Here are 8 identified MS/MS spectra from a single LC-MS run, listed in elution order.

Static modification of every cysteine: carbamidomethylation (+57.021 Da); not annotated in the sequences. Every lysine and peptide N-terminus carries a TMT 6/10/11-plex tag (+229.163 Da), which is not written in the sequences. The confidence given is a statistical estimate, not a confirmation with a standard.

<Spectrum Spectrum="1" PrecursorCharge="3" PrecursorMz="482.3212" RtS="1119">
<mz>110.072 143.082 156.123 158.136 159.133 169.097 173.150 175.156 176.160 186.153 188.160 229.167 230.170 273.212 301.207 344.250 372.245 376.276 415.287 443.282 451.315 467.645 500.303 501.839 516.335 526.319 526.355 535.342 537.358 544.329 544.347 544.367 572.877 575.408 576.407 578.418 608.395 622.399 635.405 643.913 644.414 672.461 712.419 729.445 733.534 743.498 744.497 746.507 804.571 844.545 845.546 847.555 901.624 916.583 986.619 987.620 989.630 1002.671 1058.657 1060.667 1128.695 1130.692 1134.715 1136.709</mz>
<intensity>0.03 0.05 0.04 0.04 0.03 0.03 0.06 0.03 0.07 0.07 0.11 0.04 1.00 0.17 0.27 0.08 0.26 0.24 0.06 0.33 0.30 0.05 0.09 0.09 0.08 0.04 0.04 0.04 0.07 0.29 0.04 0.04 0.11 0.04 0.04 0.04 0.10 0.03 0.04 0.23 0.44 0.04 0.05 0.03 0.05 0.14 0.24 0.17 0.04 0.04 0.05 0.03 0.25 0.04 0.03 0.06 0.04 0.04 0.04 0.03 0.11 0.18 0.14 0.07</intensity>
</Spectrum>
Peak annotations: 230.170 = cleaved tag, 443.282 = b3, 451.315 = y4 2+, 544.329 = b4, 301.207 = b1, 372.245 = b2, 901.624 = y4, 376.276 = y1, 273.212 = a1, 572.877 = y7 2+, 501.839 = y5 2+, 344.250 = a2, 516.335 = a4, 537.358 = y6 2+, 415.287 = a3, 733.534 = y2, 712.419 = b6, 526.319 = b4-H2O, 535.342 = b7 2+, 526.355 = int PAK, 804.571 = y3, 1002.671 = y5
Top hit: AAATPAKK (99%)
Elemental formula: C57[13C]12H120N13[15N]3O16 | Bonds covered: 7 of 7 | Protein's organism: Homo sapiens

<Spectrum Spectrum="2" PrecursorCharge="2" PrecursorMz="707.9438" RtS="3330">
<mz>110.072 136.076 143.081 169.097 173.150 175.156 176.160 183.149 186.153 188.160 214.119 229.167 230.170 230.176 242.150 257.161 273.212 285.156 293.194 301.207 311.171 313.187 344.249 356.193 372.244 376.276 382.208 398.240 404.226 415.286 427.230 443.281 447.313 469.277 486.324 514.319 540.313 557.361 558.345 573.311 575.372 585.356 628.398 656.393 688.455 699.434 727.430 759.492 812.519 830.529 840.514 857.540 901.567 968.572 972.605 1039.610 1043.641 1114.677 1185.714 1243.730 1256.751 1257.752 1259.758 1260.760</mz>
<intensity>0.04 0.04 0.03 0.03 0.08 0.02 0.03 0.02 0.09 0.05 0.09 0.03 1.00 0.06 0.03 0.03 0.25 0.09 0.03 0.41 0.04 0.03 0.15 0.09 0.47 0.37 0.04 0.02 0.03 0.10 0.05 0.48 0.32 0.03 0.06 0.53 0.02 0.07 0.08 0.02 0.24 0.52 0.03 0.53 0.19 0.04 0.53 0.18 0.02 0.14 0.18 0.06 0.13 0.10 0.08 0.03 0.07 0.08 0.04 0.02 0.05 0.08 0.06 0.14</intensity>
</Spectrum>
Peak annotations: 230.170 = cleaved tag, 727.430 = b7, 656.393 = b6, 514.319 = b4, 585.356 = b5, 443.281 = b3, 372.244 = b2, 301.207 = b1, 376.276 = y1, 447.313 = y2, 273.212 = a1, 575.372 = y3, 688.455 = y4, 840.514 = b8, 759.492 = y5, 344.249 = a2, 830.529 = y6, 901.567 = y7, 415.286 = a3, 968.572 = b9, 285.156 = int AAAA, 214.119 = int AAA, 972.605 = y8, 558.345 = y3-NH3, 1114.677 = y10, 557.361 = y3-H2O, 1043.641 = y9, 486.324 = a4, 699.434 = precursor-NH3 2+, 143.081 = int AA, 242.150 = int LQ, 1039.610 = b10, 628.398 = a6, 313.187 = int ALQ, 812.519 = a8
Top hit: AAAAAAALQAK (99%)
Elemental formula: C57[13C]8H113N15[15N]2O17 | Bonds covered: 10 of 10 | Protein's organism: Homo sapiens

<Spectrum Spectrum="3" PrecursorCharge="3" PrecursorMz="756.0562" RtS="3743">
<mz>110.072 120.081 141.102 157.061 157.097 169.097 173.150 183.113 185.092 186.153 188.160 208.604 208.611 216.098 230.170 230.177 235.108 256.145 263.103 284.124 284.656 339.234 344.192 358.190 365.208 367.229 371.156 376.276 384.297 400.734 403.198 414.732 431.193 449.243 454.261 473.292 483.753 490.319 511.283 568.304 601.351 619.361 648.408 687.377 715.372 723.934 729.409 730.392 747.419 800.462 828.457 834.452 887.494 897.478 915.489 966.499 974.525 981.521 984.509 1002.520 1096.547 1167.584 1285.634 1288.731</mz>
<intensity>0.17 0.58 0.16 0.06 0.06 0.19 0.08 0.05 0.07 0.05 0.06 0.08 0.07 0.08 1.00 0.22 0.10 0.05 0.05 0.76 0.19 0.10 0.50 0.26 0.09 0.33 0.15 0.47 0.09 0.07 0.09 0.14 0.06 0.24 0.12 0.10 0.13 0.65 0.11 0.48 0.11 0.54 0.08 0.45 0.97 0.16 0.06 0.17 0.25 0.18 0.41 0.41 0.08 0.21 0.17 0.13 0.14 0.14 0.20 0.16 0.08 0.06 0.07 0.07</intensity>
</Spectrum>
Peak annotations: 230.170 = cleaved tag, 715.372 = b5, 284.124 = int PAD, 490.319 = y2, 120.081 = imm. F, 619.361 = y3, 568.304 = b4, 376.276 = y1, 687.377 = a5, 828.457 = b6, 834.452 = y5, 367.229 = b1, 358.190 = b5 2+, 747.419 = y4, 449.243 = b7-H2O 2+, 897.478 = b7-H2O, 984.509 = b8-H2O, 169.097 = int PA, 284.656 = b4 2+, 800.462 = a6, 730.392 = y4-NH3, 915.489 = b7, 110.072 = imm. H, 141.102 = int PA-CO, 1002.520 = b8, 371.156 = int SPAD, 981.521 = y6, 974.525 = a8, 414.732 = b6 2+, 454.261 = b2, 601.351 = y3-H2O, 511.283 = b3, 473.292 = y2-NH3, 339.234 = a1, 235.108 = int FS, 365.208 = y4-H2O 2+, 887.494 = a7, 1096.547 = y7, 216.098 = int SQ, 1285.634 = b11, 185.092 = int SP, 157.097 = int SP-CO, 729.409 = y4-H2O, 1167.584 = y8, 431.193 = int PADF, 263.103 = int DF, 256.145 = b3 2+
Top hit: HSGGFLSSPADFSQENK (99%)
Elemental formula: C94[13C]8H154N24[15N]2O32 | Bonds covered: 16 of 16 | Protein's organism: Homo sapiens

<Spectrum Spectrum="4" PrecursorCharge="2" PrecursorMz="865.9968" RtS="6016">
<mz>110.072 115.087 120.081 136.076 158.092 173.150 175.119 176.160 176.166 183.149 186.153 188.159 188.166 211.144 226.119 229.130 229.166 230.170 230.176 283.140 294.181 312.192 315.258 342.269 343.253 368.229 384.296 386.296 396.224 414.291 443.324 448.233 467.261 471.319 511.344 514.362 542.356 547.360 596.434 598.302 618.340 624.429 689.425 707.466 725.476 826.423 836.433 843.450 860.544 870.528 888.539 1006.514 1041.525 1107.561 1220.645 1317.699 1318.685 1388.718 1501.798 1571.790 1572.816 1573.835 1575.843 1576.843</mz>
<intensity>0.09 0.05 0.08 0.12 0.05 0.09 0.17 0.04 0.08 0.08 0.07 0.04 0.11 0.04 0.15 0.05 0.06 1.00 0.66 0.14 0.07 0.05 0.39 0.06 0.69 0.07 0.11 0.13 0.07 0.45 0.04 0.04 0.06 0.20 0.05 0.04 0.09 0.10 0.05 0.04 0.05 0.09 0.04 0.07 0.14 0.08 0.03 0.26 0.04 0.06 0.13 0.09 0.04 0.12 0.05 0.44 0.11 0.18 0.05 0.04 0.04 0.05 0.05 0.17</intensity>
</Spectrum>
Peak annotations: 230.170 = cleaved tag, 343.253 = b1, 414.291 = b2, 1317.699 = y12, 315.258 = a1, 843.450 = y8, 175.119 = y1, 226.119 = int PQ, 725.476 = b5, 283.140 = int PQG, 888.539 = b6, 386.296 = a2, 1107.561 = y10, 136.076 = imm. Y, 624.429 = b4, 1006.514 = y9, 183.149 = int PI-CO, 826.423 = y8-NH3, 396.224 = int PQGL, 707.466 = b5-H2O, 294.181 = int PIT-H2O, 467.261 = int PQGLA, 870.528 = b6-H2O, 312.192 = int PIT, 596.434 = a4, 158.092 = y1-NH3, 1220.645 = y11, 618.340 = y6, 511.344 = b3, 229.130 = y2-NH3, 211.144 = int PI, 860.544 = a6, 598.302 = int PQGLAM, 448.233 = y4
Top hit: LAPITYPQGLAMAR (99%)
Elemental formula: C76[13C]4H132N19[15N]O20S | Bonds covered: 9 of 13 | Protein's organism: Homo sapiens

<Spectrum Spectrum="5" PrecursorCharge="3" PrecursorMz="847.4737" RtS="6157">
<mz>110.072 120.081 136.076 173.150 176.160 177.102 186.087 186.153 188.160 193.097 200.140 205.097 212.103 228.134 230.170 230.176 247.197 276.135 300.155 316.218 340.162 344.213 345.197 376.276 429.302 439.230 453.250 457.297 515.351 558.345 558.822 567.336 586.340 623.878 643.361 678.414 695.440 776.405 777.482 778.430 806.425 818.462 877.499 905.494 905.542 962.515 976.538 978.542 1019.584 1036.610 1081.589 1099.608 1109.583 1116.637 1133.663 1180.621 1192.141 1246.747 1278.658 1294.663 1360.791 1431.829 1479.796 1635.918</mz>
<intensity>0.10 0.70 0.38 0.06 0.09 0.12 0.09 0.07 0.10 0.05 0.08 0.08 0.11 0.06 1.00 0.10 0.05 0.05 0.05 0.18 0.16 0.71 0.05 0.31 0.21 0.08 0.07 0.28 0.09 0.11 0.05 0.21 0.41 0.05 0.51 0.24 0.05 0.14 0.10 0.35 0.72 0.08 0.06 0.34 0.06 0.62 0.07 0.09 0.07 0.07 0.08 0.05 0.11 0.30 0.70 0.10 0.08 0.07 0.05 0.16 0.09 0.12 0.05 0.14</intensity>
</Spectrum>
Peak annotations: 230.170 = cleaved tag, 806.425 = b5, 344.213 = b1, 1133.663 = y7, 120.081 = imm. F, 962.515 = b7, 643.361 = b4, 586.340 = b3, 136.076 = imm. Y, 778.430 = a5, 905.494 = b6, 376.276 = y1, 1116.637 = y7-NH3, 457.297 = b2, 678.414 = y3-NH3, 567.336 = y7 2+, 429.302 = a2, 316.218 = a1, 1294.663 = b10, 340.162 = int PNQ, 1635.918 = y12, 177.102 = int GF-CO, 1431.829 = y10, 212.103 = int PN, 1109.583 = b8, 558.345 = a3, 777.482 = y4-NH3, 1180.621 = b9, 515.351 = y2-NH3, 186.087 = int AN, 1360.791 = y9, 205.097 = int GF, 200.140 = int NL-CO, 818.462 = y12 2+, 1081.589 = a8, 439.230 = int NLPN, 1036.610 = y6, 1019.584 = y6-NH3, 1246.747 = y8, 905.542 = y5-NH3, 228.134 = int NL, 877.499 = a6, 276.135 = int GFA, 695.440 = y3, 623.878 = y8 2+, 558.822 = y7-NH3 2+, 300.155 = int LEG
Top hit: NLEGYVGFANLPNQVYRK (99%)
Elemental formula: C111[13C]8H184N28[15N]2O31 | Bonds covered: 14 of 17 | Protein's organism: Homo sapiens

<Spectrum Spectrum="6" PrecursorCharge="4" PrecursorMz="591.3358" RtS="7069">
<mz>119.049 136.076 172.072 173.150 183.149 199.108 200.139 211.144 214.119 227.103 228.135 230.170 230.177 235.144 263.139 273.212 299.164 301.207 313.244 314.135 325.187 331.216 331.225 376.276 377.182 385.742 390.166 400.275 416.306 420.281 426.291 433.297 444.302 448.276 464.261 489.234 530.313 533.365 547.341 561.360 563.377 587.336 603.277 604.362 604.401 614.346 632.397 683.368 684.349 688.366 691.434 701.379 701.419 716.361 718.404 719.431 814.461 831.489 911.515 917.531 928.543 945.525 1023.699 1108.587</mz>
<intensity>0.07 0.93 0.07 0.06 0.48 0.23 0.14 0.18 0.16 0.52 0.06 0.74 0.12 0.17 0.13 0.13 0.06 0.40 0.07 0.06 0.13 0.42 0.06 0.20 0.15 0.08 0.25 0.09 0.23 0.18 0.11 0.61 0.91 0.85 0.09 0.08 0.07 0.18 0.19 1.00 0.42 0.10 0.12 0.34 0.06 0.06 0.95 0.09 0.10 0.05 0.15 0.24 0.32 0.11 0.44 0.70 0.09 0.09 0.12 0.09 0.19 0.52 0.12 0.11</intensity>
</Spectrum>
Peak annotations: 561.360 = b3, 632.397 = b4, 136.076 = imm. Y, 448.276 = b2, 230.170 = cleaved tag, 719.431 = b5, 433.297 = y2, 227.103 = int PE, 945.525 = b7, 183.149 = int LP-CO, 718.404 = y5, 301.207 = b1, 604.362 = y4, 701.419 = b5-H2O, 390.166 = int PEY, 701.379 = y5-NH3, 199.108 = int PE-CO, 376.276 = y1, 928.543 = y7, 547.341 = y3, 211.144 = int LP, 420.281 = a2, 533.365 = a3, 235.144 = int YV-CO, 214.119 = int VN, 691.434 = a5, 377.182 = int YVN, 200.139 = int NL-CO, 325.187 = int NLP, 263.139 = int YV, 273.212 = a1, 911.515 = y7-NH3, 603.277 = int PEYVN, 716.361 = int PEYVNL, 1108.587 = b8, 587.336 = y4-NH3, 917.531 = a7, 814.461 = y6-NH3, 831.489 = y6, 489.234 = int PEYV, 172.072 = int NG, 530.313 = y3-NH3, 228.135 = int NL, 604.401 = a4, 314.135 = int SPE
Top hit: AFLASPEYVNLPINGNGK (99%)
Elemental formula: C103[13C]8H174N24[15N]2O30 | Bonds covered: 14 of 17 | Protein's organism: Homo sapiens

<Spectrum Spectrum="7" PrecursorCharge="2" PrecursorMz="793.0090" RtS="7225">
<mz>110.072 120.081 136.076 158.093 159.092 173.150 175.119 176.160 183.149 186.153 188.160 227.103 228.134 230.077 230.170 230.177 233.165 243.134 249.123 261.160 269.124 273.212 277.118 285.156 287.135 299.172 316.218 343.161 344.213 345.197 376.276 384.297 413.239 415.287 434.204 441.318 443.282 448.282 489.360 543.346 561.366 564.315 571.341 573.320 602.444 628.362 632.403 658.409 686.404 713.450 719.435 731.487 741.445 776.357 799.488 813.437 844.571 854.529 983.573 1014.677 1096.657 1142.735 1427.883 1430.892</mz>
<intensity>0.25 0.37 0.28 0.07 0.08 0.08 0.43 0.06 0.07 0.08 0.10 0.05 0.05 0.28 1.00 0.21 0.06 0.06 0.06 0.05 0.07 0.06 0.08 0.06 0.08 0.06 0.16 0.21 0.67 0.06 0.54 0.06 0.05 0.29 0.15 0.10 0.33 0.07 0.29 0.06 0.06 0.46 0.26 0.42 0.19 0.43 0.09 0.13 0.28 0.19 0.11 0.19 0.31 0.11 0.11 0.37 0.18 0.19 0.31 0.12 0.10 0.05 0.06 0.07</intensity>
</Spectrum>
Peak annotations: 230.170 = cleaved tag, 344.213 = b1, 376.276 = y1, 628.362 = b4, 443.282 = b2, 741.445 = b5, 983.573 = b7, 489.360 = y2, 415.287 = a2, 571.341 = b3, 731.487 = y4, 602.444 = y3, 854.529 = b6, 713.450 = a5, 844.571 = y5, 316.218 = a1, 1014.677 = y7, 1096.657 = b8, 299.172 = int QGI, 543.346 = a3, 285.156 = int VQG, 1142.735 = y8, 413.239 = int GIIE
Top hit: NVQGIIEILK (99%)
Elemental formula: C67[13C]8H131N15[15N]2O19 | Bonds covered: 9 of 9 | Protein's organism: Homo sapiens

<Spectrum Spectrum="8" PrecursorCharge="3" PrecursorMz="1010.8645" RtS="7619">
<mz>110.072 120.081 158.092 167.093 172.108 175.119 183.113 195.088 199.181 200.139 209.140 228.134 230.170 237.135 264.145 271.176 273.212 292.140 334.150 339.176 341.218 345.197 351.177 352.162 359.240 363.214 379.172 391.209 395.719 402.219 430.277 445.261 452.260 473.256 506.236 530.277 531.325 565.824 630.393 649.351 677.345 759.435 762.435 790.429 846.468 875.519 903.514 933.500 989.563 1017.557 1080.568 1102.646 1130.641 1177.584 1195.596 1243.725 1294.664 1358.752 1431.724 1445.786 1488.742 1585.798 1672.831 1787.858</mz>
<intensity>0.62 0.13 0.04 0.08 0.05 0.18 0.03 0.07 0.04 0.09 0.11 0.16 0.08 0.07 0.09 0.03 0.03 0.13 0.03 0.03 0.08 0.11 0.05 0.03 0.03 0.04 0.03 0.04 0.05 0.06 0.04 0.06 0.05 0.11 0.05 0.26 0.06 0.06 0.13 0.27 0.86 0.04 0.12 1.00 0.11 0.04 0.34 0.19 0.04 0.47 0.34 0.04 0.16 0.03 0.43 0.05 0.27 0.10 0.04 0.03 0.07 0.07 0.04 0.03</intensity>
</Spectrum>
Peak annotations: 790.429 = b6, 677.345 = b5, 110.072 = imm. H, 1017.557 = b8, 1195.596 = y11, 903.514 = b7, 1080.568 = y10, 649.351 = a5, 1294.664 = y12, 530.277 = b4, 933.500 = y9, 175.119 = y1, 1130.641 = b9, 228.134 = int IN, 120.081 = imm. F, 630.393 = y6, 292.140 = int PGH, 762.435 = a6, 345.197 = b1, 209.140 = int HV-CO, 846.468 = y8, 473.256 = b3, 1358.752 = b11, 200.139 = int IN-CO, 230.170 = cleaved tag, 341.218 = int LIN, 167.093 = int GH-CO, 195.088 = int GH, 1585.798 = y15, 1488.742 = y14, 237.135 = int HV, 531.325 = y5, 445.261 = a3, 402.219 = b2, 506.236 = int PGHVD, 1243.725 = b10, 1102.646 = a9, 1672.831 = y16, 759.435 = y7, 430.277 = y4, 158.092 = y1-NH3, 1431.724 = y13, 989.563 = a8, 391.209 = int PGHV, 875.519 = a7, 352.162 = int HVD, 359.240 = y3, 1177.584 = y11-H2O, 379.172 = int SPGH, 271.176 = y2-NH3, 1445.786 = b12, 1787.858 = y17
Top hit: DGAGFLINLIDSPGHVDFSSEVTAALR (99%)
Elemental formula: C132[13C]4H213N34[15N]O43 | Bonds covered: 25 of 26 | Protein's organism: Homo sapiens

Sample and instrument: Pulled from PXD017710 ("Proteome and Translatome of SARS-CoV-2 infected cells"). The sample was obtained from Homo sapiens. Experimental condition: run type: fraction series; material: cells; fraction: 7. The digest was prepared with trypsin. The peptide ions were fragmented by HCD; the mass spectrometer was Q Exactive HF.